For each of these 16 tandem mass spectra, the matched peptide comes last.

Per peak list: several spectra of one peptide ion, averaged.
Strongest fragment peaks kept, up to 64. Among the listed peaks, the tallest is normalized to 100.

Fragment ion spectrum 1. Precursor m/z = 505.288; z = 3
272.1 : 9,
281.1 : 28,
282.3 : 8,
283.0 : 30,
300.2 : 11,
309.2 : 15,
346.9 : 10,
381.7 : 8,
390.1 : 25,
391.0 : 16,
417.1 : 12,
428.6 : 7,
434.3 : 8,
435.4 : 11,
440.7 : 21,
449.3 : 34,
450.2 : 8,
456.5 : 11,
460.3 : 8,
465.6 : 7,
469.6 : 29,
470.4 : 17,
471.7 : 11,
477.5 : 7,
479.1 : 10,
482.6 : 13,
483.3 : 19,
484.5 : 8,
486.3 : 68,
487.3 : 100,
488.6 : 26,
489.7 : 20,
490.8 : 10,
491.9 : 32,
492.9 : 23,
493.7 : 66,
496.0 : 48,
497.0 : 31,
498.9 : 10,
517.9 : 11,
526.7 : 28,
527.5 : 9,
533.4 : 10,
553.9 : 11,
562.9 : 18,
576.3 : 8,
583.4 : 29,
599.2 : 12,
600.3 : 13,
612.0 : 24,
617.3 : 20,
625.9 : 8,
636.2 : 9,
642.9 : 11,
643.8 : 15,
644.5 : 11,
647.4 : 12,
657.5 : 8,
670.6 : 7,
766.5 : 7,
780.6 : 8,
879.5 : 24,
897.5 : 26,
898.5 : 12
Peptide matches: {"VLHLALSYLNTNR": "confident"}
Protein match: Uncharacterized ATP-dependent helicase C29A10.10c (SPBC29A10.10c, O94387); Protein positions: 29-41
Labelled peaks:
272.1  y2-NH3
390.1  y3
434.3  y7^2+
449.3  b8^2+
562.9  b10^2+
600.3  y5-NH3
617.3  y5
647.4  b6
670.6  b12^2+
780.6  y6
897.5  b8
898.5  b8 13C

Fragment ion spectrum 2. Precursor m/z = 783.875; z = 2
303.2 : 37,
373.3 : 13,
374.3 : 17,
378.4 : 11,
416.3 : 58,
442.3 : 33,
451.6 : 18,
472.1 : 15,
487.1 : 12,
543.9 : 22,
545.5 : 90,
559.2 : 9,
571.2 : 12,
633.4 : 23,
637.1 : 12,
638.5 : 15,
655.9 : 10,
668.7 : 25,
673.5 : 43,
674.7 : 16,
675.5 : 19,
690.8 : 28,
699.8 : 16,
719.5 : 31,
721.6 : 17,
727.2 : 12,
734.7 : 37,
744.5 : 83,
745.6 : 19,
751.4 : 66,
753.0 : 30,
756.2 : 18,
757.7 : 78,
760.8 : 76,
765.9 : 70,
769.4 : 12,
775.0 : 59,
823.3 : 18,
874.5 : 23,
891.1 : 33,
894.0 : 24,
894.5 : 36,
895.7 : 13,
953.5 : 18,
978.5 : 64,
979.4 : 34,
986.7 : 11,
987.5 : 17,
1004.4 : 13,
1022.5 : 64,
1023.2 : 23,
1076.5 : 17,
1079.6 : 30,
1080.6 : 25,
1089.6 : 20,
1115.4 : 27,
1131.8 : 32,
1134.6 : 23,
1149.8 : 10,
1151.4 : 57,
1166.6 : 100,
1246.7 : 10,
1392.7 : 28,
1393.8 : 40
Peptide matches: {"VSDVSTSM[Oxidation]AQEIQR": "confident"}
Protein match: GYF domain-containing protein mpd2 (mpd2, O36025); Protein positions: 682-695
Labelled peaks:
303.2  y2
373.3  a4
416.3  y3
545.5  y4
633.4  y11^2+
673.5  y5
690.8  y12^2+
734.7  y13^2+
744.5  y6
745.6  y6 13C
775.0  prec-H2O^2+
823.3  b8
874.5  y7-NH3
894.5  b9
978.5  y8
979.4  y8 13C
1004.4  b10-H2O
1022.5  b10
1079.6  y9
1080.6  y9 13C
1134.6  b11-NH3
1151.4  b11
1166.6  y10
1246.7  b12-H2O
1392.7  b13

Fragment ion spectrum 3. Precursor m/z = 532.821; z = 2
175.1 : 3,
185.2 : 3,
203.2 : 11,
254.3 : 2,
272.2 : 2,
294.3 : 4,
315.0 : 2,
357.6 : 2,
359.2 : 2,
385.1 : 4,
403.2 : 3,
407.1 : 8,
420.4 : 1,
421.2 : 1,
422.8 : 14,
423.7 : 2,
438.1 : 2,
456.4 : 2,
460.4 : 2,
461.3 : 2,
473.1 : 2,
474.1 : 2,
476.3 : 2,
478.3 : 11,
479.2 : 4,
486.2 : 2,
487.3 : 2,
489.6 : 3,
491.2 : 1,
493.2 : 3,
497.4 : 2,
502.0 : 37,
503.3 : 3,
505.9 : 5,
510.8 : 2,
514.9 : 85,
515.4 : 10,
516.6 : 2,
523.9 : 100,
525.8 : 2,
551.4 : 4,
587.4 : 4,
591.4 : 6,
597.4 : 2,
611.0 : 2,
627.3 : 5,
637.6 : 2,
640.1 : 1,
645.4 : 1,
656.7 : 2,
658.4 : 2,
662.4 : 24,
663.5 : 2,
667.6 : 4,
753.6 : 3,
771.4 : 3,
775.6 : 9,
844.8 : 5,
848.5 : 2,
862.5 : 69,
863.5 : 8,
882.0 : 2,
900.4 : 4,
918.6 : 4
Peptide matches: {"TTSIALALFK": "confident"}
Protein match: Nuclear membrane organization protein apq12 (apq12, O94353); Protein positions: 81-90
Labelled peaks:
175.1  a2
185.2  b2-H2O
203.2  b2
272.2  b3-H2O
294.3  y2
385.1  b4-H2O
403.2  b4
407.1  y3
422.8  y8-H2O^2+
456.4  b5-H2O
460.4  y4-H2O
478.3  y4
479.2  y4 13C
523.9  prec-H2O^2+
587.4  b6
591.4  y5
658.4  b7
662.4  y6
663.5  y6 13C
753.6  b8-H2O
771.4  b8
775.6  y7
862.5  y8
863.5  y8 13C
918.6  b9

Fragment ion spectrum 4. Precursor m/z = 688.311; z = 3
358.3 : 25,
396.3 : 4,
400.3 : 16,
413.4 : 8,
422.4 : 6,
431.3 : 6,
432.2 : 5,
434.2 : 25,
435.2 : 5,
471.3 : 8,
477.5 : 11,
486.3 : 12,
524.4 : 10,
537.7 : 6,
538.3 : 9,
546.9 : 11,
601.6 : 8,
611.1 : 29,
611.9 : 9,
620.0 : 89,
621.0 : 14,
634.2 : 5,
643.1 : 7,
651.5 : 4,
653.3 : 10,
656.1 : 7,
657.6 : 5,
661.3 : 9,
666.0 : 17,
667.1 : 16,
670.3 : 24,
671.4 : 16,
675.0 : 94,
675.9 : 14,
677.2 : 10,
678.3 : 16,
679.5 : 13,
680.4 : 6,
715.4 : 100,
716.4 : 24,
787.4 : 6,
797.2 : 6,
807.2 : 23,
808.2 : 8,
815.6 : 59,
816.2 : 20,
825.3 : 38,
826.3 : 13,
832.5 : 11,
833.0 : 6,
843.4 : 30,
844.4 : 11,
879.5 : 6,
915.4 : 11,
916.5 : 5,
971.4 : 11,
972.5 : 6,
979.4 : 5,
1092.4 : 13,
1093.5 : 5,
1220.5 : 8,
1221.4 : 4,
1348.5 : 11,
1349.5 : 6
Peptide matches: {"TGM[Oxidation]QPM[Oxidation]M[Oxidation]PGLQQPM[Oxidation]APQR": "confident"}
Protein match: Actin cytoskeleton-regulatory complex protein pan1 (pan1, Q10172); Protein positions: 517-534
Labelled peaks:
358.3  y6^2+
400.3  y3
422.4  y7^2+
434.2  b4
435.2  b4 13C
471.3  y4
486.3  y8^2+
546.9  b10^2+
620.0  y11^2+
661.3  b6-NH3
666.0  b12-H2O^2+
675.0  b12^2+
678.3  b6
715.4  y6
716.4  y6 13C
815.6  y14^2+
825.3  b7
826.3  b7 13C
832.5  b15^2+
843.4  y7
844.4  y7 13C
879.5  y15^2+
971.4  y8
972.5  y8 13C
979.4  b9
1092.4  b10
1093.5  b10 13C
1220.5  b11
1221.4  b11 13C
1348.5  b12
1349.5  b12 13C

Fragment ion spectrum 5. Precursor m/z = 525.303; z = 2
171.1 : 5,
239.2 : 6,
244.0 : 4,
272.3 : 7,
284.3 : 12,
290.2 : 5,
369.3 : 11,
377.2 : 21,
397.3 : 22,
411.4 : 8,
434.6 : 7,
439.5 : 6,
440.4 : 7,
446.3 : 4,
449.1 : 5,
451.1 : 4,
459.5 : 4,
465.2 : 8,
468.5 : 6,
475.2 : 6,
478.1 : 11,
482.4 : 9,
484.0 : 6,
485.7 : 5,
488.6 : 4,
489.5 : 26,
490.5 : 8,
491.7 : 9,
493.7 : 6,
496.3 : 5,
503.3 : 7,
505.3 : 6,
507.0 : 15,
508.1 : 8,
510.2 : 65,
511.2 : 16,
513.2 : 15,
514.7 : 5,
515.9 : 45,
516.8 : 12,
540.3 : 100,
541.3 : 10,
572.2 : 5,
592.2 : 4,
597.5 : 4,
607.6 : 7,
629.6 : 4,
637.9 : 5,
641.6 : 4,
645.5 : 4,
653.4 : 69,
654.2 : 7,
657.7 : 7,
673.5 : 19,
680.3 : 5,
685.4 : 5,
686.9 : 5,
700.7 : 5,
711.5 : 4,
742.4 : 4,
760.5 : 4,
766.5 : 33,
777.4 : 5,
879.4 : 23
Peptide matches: {"VALLLYSDR": "confident"}
Protein match: Uncharacterized protein C216.01c (SPBC216.01c, Q9Y7J8); Protein positions: 582-590
Labelled peaks:
171.1  b2
284.3  b3
290.2  y2
369.3  a4
377.2  y3
397.3  b4
482.4  a5
515.9  prec-H2O^2+
540.3  y4
541.3  y4 13C
645.5  a6
653.4  y5
673.5  b6
760.5  b7
766.5  y6
879.4  y7

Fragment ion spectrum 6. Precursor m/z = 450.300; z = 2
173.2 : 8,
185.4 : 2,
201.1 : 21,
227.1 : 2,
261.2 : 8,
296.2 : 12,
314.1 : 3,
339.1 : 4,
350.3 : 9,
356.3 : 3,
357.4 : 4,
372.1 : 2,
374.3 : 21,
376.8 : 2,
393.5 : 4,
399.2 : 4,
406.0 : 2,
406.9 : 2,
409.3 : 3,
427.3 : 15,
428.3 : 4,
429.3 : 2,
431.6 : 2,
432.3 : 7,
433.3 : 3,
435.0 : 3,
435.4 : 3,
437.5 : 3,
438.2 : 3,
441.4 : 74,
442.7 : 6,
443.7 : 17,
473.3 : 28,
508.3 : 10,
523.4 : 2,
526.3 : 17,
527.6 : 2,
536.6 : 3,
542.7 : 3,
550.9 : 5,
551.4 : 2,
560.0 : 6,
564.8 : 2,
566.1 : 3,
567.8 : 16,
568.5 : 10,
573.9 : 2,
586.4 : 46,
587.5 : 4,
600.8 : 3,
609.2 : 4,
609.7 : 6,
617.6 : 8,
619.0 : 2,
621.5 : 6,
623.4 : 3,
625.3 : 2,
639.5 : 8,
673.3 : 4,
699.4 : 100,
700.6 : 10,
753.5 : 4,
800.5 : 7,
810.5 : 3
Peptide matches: {"VTILVLNK": "confident"}
Protein match: Probable nucleolar GTP-binding protein 1 (nog1, O94659); Protein positions: 283-290
Labelled peaks:
173.2  a2
201.1  b2
261.2  y2
296.2  b3-H2O
350.3  y6^2+
374.3  y3
409.3  b4-H2O
427.3  b4
428.3  b4 13C
441.4  prec-H2O^2+
473.3  y4
508.3  b5-H2O
526.3  b5
586.4  y5
587.5  y5 13C
621.5  b6-H2O
639.5  b6
699.4  y6
700.6  y6 13C
753.5  b7
800.5  y7

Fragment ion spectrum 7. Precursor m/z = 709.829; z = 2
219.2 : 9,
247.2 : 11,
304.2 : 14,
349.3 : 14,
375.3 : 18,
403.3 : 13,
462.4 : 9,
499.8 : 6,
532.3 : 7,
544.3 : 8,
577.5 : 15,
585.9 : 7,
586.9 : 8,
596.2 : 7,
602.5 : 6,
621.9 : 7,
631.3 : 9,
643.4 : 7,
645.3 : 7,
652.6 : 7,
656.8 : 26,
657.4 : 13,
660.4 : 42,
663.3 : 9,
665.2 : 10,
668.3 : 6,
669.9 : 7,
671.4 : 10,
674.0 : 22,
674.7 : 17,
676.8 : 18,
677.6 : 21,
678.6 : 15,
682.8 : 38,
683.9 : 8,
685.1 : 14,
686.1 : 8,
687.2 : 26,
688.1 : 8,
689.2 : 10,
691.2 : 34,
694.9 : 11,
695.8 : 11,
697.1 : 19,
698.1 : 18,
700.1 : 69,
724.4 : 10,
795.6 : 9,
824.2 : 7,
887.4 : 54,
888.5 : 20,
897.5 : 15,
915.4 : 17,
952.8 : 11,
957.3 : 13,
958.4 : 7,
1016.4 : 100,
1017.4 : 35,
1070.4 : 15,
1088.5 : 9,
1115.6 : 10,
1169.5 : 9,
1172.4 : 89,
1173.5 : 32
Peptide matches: {"VFGVEYM[Oxidation]DLSDK": "confident"}
Protein match: Fumarate reductase (osm1, O13755); Protein positions: 209-220
Labelled peaks:
219.2  a2
247.2  b2
304.2  b3
349.3  y3
375.3  a4
403.3  b4
462.4  y4
499.8  y8-H2O^2+
532.3  b5
577.5  y5
586.9  y10^2+
660.4  y11^2+
724.4  y6
824.2  b7-H2O
887.4  y7
888.5  y7 13C
957.3  b8
958.4  b8 13C
1016.4  y8
1017.4  y8 13C
1070.4  b9
1115.6  y9
1172.4  y10
1173.5  y10 13C

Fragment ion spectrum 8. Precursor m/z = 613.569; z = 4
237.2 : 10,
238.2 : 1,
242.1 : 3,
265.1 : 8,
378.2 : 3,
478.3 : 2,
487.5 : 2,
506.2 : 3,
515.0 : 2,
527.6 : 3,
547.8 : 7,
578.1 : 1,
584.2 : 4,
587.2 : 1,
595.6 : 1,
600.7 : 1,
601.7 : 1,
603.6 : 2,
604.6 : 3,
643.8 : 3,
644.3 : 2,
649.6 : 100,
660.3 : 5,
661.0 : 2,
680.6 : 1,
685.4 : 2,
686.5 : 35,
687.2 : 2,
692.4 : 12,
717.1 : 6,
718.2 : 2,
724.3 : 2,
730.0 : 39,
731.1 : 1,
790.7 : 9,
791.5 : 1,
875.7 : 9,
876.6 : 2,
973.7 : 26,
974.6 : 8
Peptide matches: {"TYIQPVGLFINNQHVDSVHGGR": "fairly confident"}
Protein match: Putative aldehyde dehydrogenase-like protein C9E9.09c (SPAC9E9.09c, O14293); Protein positions: 18-39
Labelled peaks:
237.2  a2
265.1  b2
378.2  b3
506.2  b4
527.6  y14^3+
584.2  y16^3+
649.6  y18^3+
660.3  y12^2+
692.4  y19^3+
717.1  y13^2+
730.0  y20^3+
790.7  y14^2+
875.7  y16^2+
973.7  y18^2+

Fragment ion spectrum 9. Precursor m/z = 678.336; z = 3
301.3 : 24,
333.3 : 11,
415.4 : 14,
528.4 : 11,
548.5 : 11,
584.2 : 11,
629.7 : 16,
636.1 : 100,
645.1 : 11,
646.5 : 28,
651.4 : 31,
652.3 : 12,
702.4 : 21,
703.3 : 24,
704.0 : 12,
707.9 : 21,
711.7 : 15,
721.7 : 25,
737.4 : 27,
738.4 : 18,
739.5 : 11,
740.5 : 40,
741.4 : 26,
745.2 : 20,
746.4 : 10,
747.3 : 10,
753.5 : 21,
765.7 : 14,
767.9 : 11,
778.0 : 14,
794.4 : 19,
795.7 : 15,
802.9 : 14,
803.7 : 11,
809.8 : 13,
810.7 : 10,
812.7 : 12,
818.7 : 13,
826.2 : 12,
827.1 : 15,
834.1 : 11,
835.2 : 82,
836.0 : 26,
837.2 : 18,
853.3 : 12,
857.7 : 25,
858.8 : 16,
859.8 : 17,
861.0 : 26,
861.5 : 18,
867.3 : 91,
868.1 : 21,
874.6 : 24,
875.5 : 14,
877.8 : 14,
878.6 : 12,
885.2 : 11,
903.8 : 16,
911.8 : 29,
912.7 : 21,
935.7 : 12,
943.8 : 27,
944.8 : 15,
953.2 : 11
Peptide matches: {"YGIGRVVEM[Oxidation]AM[Oxidation]EHINPGK": "confident"}
Protein match: Arginase (aru1, Q10066); Protein positions: 221-238
Labelled peaks:
301.3  y3
415.4  y4
528.4  y5
636.1  y11-H2O^2+
645.1  y11^2+
646.5  b6
753.5  b13^2+
867.3  b15^2+
874.6  b8
875.5  b8 13C

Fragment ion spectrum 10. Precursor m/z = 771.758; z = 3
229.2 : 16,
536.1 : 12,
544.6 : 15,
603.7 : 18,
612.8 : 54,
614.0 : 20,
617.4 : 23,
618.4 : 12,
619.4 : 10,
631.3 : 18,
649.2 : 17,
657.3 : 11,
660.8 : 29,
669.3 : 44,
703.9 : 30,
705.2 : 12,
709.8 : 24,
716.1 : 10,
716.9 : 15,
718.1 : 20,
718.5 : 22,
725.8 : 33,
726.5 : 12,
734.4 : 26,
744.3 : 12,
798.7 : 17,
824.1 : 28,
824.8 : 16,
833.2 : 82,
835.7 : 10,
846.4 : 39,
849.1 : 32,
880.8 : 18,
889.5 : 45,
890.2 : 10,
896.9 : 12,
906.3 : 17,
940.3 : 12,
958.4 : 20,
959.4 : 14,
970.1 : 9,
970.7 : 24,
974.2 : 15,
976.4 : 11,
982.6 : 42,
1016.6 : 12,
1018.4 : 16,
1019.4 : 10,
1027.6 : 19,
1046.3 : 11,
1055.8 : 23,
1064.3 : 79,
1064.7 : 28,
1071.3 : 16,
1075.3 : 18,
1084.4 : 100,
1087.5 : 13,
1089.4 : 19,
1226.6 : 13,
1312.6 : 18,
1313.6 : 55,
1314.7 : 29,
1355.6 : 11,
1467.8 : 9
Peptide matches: {"SVYWLLTLLHAGLQTNQDLK": "confident"}
Protein match: Uncharacterized protein C14G10.02 (SPCC14G10.02, O74415); Protein positions: 1476-1495
Labelled peaks:
544.6  y10^2+
612.8  y11^2+
617.4  y5
618.4  y5 13C
631.3  b5-H2O
649.2  b5 or b11^2+
669.3  y12^2+
718.5  y6
725.8  y13^2+
734.4  b13^2+ or a6
798.7  b14^2+
824.1  y15-H2O^2+
833.2  y15^2+
846.4  y7
849.1  b15^2+
889.5  y16^2+
906.3  b16^2+
970.1  b17^2+
976.4  b8
982.6  y17^2+
1016.6  y9
1027.6  b18^2+
1064.3  y18^2+
1075.3  b19-H2O^2+
1084.4  b19^2+
1087.5  y10
1226.6  b10
1467.8  b13

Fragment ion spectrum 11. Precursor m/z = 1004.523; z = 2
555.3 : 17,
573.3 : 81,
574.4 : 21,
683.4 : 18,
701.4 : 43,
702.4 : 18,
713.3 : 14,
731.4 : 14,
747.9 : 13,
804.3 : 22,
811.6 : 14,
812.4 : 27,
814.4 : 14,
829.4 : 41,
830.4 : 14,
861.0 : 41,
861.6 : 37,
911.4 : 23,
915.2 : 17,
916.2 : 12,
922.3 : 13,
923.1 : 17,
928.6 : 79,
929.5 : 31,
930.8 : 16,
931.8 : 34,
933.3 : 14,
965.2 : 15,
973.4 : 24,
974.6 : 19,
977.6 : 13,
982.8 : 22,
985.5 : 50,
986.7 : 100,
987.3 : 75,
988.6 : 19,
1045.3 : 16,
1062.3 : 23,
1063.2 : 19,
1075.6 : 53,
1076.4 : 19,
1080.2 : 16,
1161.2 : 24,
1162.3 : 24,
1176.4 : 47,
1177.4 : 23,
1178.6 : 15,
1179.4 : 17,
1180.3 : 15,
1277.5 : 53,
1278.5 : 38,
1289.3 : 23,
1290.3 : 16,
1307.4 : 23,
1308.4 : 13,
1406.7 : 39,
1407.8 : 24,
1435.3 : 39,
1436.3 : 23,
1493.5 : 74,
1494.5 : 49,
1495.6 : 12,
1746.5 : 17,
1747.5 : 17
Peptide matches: {"WTNLSETTFVQKPTIDK": "confident"}
Protein match: Antisense-enhancing sequence 1 (aes1, Q8NIL3); Protein positions: 42-58
Labelled peaks:
555.3  y5-H2O
573.3  y5
574.4  y5 13C
683.4  y6-H2O
701.4  y6
702.4  y6 13C
713.3  b6-H2O
731.4  b6
804.3  a7
812.4  y7-NH3
814.4  b7-H2O
829.4  y7
830.4  y7 13C
861.0  y15^2+
911.4  y16^2+ or y8-NH3
915.2  b8-H2O
916.2  b8-H2O 13C
928.6  y8
929.5  y8 13C
933.3  b8
1062.3  b9-H2O
1063.2  b9-H2O 13C
1075.6  y9
1076.4  y9 13C
1176.4  y10
1177.4  y10 13C
1179.4  b10
1180.3  b10 13C
1277.5  y11
1278.5  y11 13C
1307.4  b11
1308.4  b11 13C
1406.7  y12
1407.8  y12 13C
1493.5  y13
1494.5  y13 13C

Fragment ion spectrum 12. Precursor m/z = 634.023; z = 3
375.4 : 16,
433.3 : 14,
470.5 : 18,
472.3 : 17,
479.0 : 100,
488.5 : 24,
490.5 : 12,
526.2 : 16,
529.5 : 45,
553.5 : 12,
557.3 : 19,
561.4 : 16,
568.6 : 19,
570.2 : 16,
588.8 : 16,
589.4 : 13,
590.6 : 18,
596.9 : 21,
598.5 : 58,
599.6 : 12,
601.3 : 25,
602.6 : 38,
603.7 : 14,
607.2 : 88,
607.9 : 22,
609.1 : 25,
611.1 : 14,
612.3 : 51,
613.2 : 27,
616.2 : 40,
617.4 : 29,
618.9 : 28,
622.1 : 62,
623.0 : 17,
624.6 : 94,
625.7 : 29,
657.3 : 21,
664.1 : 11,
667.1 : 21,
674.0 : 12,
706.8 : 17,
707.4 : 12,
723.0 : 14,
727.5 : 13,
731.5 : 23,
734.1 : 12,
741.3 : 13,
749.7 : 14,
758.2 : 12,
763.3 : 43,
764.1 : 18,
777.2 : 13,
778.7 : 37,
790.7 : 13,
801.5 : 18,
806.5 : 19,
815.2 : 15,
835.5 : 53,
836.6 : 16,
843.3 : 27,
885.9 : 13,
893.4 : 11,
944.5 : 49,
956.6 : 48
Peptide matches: {"VLLLEQFTPENQLSLR": "confident"}
Protein match: Conserved oligomeric Golgi complex subunit 4 (cog4, O74990); Protein positions: 622-637
Labelled peaks:
479.0  y8^2+
529.5  y9^2+
602.6  y10^2+
616.2  y5
667.1  y11^2+
706.8  b12^2+
731.5  y12^2+
763.3  b13^2+
944.5  b8
956.6  y8

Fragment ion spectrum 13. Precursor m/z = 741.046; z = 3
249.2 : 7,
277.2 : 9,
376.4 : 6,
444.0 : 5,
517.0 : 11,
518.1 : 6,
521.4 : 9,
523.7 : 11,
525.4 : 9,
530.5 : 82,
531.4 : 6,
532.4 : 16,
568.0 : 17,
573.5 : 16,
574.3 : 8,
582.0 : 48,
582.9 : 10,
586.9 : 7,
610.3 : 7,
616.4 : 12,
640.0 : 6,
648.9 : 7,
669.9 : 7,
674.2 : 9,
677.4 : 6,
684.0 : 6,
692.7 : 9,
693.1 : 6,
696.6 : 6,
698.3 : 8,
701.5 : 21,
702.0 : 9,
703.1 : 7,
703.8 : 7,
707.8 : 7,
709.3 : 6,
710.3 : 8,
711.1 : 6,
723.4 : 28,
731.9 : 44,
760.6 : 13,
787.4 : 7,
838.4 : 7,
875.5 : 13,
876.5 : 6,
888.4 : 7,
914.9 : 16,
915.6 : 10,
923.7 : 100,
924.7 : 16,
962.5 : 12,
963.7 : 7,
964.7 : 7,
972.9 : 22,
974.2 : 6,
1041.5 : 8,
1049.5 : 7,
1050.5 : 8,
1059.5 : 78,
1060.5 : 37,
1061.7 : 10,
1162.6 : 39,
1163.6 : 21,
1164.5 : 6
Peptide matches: {"YLVPNHNPNLPSDGSVAEVAK": "confident"}
Protein match: UDP-N-acetylglucosamine--dolichyl-phosphate N-acetylglucosaminephosphotransferase (gpt2, P42881); Protein positions: 96-116
Labelled peaks:
249.2  a2
277.2  b2
521.4  y11-H2O^2+
525.4  b9^2+
530.5  y11^2+
582.0  b10^2+
586.9  y12^2+
616.4  y6
674.2  b12^2+
692.7  y14^2+
838.4  b7
875.5  y9
876.5  y9 13C
888.4  b17^2+
923.7  y18^2+
962.5  y10
972.9  y19^2+
1041.5  y11-H2O
1049.5  b9
1059.5  y11
1060.5  y11 13C
1162.6  b10
1163.6  b10 13C

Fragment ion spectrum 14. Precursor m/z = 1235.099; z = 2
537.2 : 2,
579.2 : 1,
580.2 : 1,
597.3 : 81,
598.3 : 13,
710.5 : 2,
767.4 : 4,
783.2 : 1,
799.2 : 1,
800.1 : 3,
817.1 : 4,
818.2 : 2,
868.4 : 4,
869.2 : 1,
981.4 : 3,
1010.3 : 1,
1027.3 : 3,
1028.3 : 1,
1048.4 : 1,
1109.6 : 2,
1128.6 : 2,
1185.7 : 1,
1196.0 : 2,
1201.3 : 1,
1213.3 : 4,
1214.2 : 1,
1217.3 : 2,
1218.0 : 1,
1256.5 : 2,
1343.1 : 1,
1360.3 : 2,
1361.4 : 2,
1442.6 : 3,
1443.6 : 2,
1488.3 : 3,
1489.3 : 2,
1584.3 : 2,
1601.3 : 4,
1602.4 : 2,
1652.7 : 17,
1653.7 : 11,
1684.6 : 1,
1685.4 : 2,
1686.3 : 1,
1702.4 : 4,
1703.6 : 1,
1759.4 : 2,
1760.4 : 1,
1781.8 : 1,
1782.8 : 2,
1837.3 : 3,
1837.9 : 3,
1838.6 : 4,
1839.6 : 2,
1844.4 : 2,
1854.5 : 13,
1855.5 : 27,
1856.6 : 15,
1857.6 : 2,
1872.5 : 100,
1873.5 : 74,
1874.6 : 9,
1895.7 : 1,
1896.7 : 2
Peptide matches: {"VNC[Carbamidomethyl]AENEPLGEFQLTGIPPMPR": "confident"}
Protein match: Ribosome-associated molecular chaperone sks2 (sks2, Q10284); Protein positions: 451-472
Labelled peaks:
597.3  y5
598.3  y5 13C
767.4  y7
800.1  b7-NH3
817.1  b7
818.2  b7 13C
868.4  y8
981.4  y9
1027.3  b9
1028.3  b9 13C
1109.6  y10
1128.6  y20^2+
1213.3  b11
1214.2  b11 13C
1360.3  b12
1361.4  b12 13C
1442.6  y13
1443.6  y13 13C
1488.3  b13
1489.3  b13 13C
1652.7  y15
1653.7  y15 13C
1685.4  b15-NH3
1686.3  b15-NH3 13C
1702.4  b15
1703.6  b15 13C
1854.5  b17-H2O
1855.5  b17-NH3
1856.6  b17-NH3 13C
1872.5  b17
1873.5  b17 13C

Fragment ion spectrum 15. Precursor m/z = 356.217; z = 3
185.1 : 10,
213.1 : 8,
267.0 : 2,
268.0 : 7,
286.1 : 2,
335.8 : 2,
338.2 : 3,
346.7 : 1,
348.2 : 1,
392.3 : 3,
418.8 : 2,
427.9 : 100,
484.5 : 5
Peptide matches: {"VIALALSHSR": "fairly confident"}
Protein match: Acetyl-CoA carboxylase (cut6, P78820); Protein positions: 975-984
Labelled peaks:
185.1  a2
213.1  b2
335.8  y6^2+
392.3  y7^2+
427.9  y8^2+
484.5  y9^2+

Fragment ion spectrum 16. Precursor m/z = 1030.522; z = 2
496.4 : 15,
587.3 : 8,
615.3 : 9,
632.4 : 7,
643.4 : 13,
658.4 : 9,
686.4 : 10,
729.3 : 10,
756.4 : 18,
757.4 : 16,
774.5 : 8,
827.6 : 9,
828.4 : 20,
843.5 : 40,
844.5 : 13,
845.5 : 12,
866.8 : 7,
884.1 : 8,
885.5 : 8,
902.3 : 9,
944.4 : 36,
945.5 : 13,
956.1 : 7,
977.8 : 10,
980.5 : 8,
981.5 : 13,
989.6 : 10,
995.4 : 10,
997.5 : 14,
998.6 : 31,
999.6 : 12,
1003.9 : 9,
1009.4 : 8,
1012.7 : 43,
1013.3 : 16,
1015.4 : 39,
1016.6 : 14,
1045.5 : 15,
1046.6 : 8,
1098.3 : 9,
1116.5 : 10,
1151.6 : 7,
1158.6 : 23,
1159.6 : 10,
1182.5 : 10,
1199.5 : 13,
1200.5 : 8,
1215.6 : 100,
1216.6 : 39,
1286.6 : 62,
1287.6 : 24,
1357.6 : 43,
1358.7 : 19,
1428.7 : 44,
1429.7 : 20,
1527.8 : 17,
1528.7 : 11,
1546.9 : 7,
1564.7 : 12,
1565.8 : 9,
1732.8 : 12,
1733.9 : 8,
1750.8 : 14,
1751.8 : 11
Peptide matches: {"VNDGFVAAAGITTSLM[Oxidation]SVYK": "confident"}
Protein match: Peroxisomal biogenesis factor 11 (pex11, Q10333); Protein positions: 213-232
Labelled peaks:
615.3  b6-NH3
632.4  b6
643.4  y5
686.4  b7-NH3
756.4  y6
774.5  b8
828.4  b9-NH3
843.5  y7
844.5  y7 13C
885.5  b10-NH3
902.3  b10
944.4  y8
945.5  y8 13C
997.5  b11-H2O
1015.4  b11
1016.6  b11 13C
1045.5  y9
1046.6  y9 13C
1116.5  b12
1158.6  y10
1159.6  y10 13C
1199.5  b13-H2O
1215.6  y11
1216.6  y11 13C
1286.6  y12
1357.6  y13
1358.7  y13 13C
1428.7  y14
1429.7  y14 13C
1527.8  y15
1528.7  y15 13C
1546.9  b16-H2O
1564.7  b16
1565.8  b16 13C
1732.8  b18-H2O
1750.8  b18
1751.8  b18 13C

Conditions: The sample originates from Schizosaccharomyces pombe. Fragmented using CID. Fragments were measured at unit resolution, so match them within 0.5 m/z.